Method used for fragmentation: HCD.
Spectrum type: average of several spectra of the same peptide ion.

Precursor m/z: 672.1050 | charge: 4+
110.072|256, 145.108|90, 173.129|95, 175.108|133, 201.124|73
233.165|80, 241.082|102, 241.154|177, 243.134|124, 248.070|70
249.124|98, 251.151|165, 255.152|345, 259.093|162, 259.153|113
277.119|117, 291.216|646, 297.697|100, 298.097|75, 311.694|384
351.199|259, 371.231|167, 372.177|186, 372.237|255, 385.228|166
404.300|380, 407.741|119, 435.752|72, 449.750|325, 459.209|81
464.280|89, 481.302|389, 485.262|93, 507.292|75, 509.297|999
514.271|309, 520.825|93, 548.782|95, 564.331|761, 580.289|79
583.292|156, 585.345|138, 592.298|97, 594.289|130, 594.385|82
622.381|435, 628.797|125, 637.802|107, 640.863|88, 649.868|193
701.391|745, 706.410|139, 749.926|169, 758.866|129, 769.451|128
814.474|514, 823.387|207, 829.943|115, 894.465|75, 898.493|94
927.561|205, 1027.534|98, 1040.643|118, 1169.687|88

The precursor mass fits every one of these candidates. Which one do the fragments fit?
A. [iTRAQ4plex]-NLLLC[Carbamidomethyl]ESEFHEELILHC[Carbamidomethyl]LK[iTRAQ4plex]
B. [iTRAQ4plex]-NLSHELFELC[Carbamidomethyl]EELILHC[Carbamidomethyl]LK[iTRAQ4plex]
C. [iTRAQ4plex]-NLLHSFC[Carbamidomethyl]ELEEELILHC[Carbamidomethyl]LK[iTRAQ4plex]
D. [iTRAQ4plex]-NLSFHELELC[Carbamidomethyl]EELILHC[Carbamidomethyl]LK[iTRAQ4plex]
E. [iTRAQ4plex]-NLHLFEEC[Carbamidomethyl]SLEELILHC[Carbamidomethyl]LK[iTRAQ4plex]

It is E, [iTRAQ4plex]-NLHLFEEC[Carbamidomethyl]SLEELILHC[Carbamidomethyl]LK[iTRAQ4plex].

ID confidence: 99%
Marked peaks: 291.216 is y1 +K[iTRAQ4plex] | 404.300 is y2 +L | 564.331 is y3 +C[Carbamidomethyl] | 701.391 is y4 +H | 351.199 is y4++ | 814.474 is y5 +L | 407.741 is y5++ | 927.561 is y6 +I | 464.280 is y6++ | 1040.643 is y7 +L | 520.825 is y7++ | 1169.687 is y8 +E | 585.345 is y8++ | 649.868 is y9++ +E | 706.410 is y10++ +L | 749.926 is y11++ +S | 829.943 is y12++ +C[Carbamidomethyl] | 894.465 is y13++ +E | 259.153 is b1 +[iTRAQ4plex]-N | 372.237 is b2 +L | 509.297 is b3 +H | 255.152 is b3++ | 622.381 is b4 +L | 311.694 is b4++ | 769.451 is b5 +F | 385.228 is b5++ | 898.493 is b6 +E | 449.750 is b6++ | 1027.534 is b7 +E | 514.271 is b7++ | 594.289 is b8++ +C[Carbamidomethyl] | 637.802 is b9++ +S | 758.866 is b11++ +LE | 823.387 is b12++ +E | 640.863 is y9-H2O++ | 628.797 is b9-H2O++ | 481.302 is a3 | 594.385 is a4 | 173.129 is internal SL-CO | 201.124 is internal SL | 241.082 is internal EE-H2O | 243.134 is internal LE | 248.070 is internal C[Carbamidomethyl]S | 249.124 is internal FE-CO | 251.151 is internal LH | 259.093 is internal EE | 277.119 is internal FE | 298.097 is internal HC[Carbamidomethyl] | 372.177 is internal LEE | 459.209 is internal SLEE | 485.262 is internal LEEL | 110.072 is imm(H) | 145.108 is intact tag